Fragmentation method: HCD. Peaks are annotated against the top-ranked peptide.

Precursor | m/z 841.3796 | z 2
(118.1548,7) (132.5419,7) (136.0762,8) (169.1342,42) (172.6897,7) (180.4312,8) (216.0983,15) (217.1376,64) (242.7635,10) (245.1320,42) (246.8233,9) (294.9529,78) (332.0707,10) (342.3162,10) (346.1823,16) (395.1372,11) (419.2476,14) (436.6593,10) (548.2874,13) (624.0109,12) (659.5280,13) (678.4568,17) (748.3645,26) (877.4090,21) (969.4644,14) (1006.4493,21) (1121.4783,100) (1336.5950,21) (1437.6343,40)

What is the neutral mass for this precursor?
The calculation (m/z − 1.00728) × 2 returns 1680.745 Da.

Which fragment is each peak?
mz,ion
1121.4783,y_9
217.1376,a_2
245.1320,b_2
1437.6343,y_12
748.3645,y_6
877.4090,y_7
1006.4493,y_8
1336.5950,y_11
346.1823,b_3
216.0983,int(SQ)
419.2476,y_3
548.2874,y_4

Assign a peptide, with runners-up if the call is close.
{"IMTSQN(deam)EEAEELMR": "confident"}

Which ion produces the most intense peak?
m/z: 1121.4783 | Ion: y_9 | Description: the last 9 residues (NEEAEELMR), charge 1+